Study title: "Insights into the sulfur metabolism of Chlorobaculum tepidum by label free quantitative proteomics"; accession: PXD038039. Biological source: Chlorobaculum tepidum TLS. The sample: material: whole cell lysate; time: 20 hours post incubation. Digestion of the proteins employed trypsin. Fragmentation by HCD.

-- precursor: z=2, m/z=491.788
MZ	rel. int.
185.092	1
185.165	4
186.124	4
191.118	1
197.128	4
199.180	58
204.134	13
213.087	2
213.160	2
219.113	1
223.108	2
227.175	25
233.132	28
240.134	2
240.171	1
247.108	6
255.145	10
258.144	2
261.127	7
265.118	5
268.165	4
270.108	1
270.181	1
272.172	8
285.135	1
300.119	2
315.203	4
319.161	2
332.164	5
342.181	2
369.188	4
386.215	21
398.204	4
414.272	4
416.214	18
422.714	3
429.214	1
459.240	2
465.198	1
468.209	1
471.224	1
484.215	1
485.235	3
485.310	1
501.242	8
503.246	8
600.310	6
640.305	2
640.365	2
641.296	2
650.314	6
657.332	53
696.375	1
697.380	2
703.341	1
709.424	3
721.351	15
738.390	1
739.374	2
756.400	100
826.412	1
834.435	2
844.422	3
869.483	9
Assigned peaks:
mz,ion
185.165,internal IV-CO
199.180,a2
213.160,internal IV
227.175,b2
255.145,y2-NH3
270.181,internal IVG
272.172,y2
369.188,y3-NH3
386.215,y3
484.215,y4-NH3
501.242,y4
600.310,y5
640.305,y6-NH3
657.332,y6
738.390,y7-H2O
739.374,y7-NH3
756.400,y7
869.483,y8
Potential peptides:
1) IIVGVDNPR - 99%
Modified residues: none
Calculated mass: 981.5607 Da
Backbone bonds with an ion: 7 of 8
Source protein: UDP-glucose 6-dehydrogenase (CT1177, Q8KD77)
Observed mass: 981.561 Da
Stretches of unproven order: P8-R9
Further peaks fit a co-eluting peptide: M(ox)IAFSPDGK/2 at m/z 491.24, with y2 204.134, b2 261.127, y3 319.161, b3 332.164, y4 416.214, y5 503.246, y6 650.314, y7 721.351, y8 834.435